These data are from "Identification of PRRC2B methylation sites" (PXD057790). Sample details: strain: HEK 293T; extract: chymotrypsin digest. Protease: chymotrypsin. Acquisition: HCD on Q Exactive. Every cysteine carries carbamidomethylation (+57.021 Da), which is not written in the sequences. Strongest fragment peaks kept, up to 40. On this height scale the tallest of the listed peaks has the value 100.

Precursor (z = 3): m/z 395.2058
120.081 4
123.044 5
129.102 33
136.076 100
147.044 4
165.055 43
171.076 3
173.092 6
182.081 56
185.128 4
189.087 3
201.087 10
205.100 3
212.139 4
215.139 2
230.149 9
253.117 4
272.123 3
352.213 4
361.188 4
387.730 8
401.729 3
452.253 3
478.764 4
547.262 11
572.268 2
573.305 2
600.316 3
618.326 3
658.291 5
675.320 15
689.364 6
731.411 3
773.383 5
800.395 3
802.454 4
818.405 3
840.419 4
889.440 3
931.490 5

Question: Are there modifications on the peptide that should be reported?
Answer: Negative.

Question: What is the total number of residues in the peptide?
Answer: It contains 10 residues.

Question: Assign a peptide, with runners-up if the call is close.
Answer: TKMKEIAEAY
Match confidence: 99%
Also possible: nothing close

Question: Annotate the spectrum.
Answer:
| m/z | ion |
|---|---|
| 136.08 | Imm-Y |
| 173.09 | internal-AE-CO |
| 182.08 | y_1 |
| 185.13 | internal-IA |
| 201.09 | internal-AE |
| 212.14 | b_2-H2O |
| 230.15 | b_2 |
| 253.12 | y_2 |
| 272.12 | internal-AEA |
| 361.19 | b_3 |
| 401.73 | b_7 2+ |
| 600.32 | b_5-H2O |
| 618.33 | b_5 |
| 731.41 | b_6 |
| 802.45 | b_7 |
| 931.49 | b_8 |

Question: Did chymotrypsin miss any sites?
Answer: Zero missed sites.

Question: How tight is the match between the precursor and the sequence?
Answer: Calculation gives m/z 395.2058, hence an error of +0.1 ppm.

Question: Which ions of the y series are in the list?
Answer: y1 and y2.

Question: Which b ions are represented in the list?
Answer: b2, b3, b5, b6, b7 and b8.